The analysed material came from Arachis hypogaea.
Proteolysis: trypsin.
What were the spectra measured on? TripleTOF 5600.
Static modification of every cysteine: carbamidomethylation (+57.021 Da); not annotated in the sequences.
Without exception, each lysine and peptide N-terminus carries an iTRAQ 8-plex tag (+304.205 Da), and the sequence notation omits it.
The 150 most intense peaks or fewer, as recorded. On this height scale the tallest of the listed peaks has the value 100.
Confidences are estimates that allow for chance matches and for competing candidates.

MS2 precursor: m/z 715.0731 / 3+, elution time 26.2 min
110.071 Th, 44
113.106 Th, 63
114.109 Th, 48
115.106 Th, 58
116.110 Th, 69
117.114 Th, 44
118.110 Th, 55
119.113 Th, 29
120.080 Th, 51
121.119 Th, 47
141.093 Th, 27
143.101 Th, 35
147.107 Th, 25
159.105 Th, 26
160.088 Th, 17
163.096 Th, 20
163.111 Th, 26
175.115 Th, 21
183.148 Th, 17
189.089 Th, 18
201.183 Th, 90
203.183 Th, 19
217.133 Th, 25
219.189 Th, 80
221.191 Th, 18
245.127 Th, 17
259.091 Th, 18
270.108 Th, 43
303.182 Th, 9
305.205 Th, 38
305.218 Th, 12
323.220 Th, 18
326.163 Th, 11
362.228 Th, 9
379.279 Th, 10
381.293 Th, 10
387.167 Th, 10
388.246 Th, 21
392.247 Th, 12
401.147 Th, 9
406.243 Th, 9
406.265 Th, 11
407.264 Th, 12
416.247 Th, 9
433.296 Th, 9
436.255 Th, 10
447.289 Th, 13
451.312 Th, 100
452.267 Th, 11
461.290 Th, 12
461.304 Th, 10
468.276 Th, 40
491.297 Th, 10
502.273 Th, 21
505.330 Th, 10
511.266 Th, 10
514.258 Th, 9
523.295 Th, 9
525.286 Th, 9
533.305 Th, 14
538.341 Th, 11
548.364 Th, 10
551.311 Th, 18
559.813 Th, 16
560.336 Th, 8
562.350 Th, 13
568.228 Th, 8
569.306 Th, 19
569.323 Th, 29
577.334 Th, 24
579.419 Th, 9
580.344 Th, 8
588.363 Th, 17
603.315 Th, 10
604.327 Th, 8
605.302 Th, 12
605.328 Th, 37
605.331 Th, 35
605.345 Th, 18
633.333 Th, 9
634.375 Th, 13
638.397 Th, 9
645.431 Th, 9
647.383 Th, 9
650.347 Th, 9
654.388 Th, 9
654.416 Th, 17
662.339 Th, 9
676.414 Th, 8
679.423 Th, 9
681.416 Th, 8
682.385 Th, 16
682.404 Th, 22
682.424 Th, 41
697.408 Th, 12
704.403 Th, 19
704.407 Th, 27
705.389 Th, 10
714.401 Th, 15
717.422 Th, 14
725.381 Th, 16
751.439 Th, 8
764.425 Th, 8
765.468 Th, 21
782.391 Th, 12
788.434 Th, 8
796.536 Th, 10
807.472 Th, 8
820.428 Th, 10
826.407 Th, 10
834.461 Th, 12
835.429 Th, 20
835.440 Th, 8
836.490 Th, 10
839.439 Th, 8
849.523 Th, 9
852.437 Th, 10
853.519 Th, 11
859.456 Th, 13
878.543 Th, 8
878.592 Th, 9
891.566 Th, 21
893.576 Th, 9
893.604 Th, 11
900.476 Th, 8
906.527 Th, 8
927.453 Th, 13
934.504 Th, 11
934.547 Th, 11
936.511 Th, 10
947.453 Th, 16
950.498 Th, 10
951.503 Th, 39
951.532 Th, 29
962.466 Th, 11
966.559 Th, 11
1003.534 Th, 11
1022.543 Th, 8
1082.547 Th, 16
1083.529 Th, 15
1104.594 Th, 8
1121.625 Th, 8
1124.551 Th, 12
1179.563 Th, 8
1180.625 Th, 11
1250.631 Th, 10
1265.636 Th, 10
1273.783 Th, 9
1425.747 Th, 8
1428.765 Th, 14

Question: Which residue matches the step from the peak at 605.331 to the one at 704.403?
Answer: Difference 99.072, in line with valine (V) (residue mass 99.068).

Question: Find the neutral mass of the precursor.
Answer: It comes to 2142.197 Da, via (m/z − 1.00728) × 3.

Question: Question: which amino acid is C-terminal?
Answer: Lysine, symbol K.

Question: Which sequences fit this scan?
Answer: YHVMVSPFIGASVK
Match confidence: 99%
Alternatives: n/a

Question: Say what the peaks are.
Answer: 451.31 [y1 +K], 765.47 [y5], 878.54 [y6 +I], 605.35 [y9 2+ +SPF], 468.28 [b1 +Y], 605.33 [b2 +H], 704.40 [b3 +V], 835.43 [b4 +M], 934.50 [b5 +V], 511.27 [b6 2+ +S], 559.81 [b7 2+ +P], 1265.64 [b8 +F], 633.33 [b8 2+], 1003.53 [b6-H2O], 502.27 [b6-H2O 2+], 577.33 [a2], 676.41 [a3], 110.07 [imm H], 113.11 [tag reporter], 114.11 [tag reporter], 115.11 [tag reporter], 116.11 [tag reporter], 117.11 [tag reporter], 118.11 [tag reporter], 119.11 [tag reporter], 121.12 [tag reporter]

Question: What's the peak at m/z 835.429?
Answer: Peak at m/z 835.429, assigned b4: the first 4 residues (YHVM), charge 1+.

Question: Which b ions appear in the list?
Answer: b1, b2, b3, b4, b5, b6, b7 and b8.

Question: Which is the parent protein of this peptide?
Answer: Subtilisin-like protease SBT1.3 (Ahy_B09g100183, A0A444XX17), residues 716 to 729 (not unique: other genes encoding it, 1).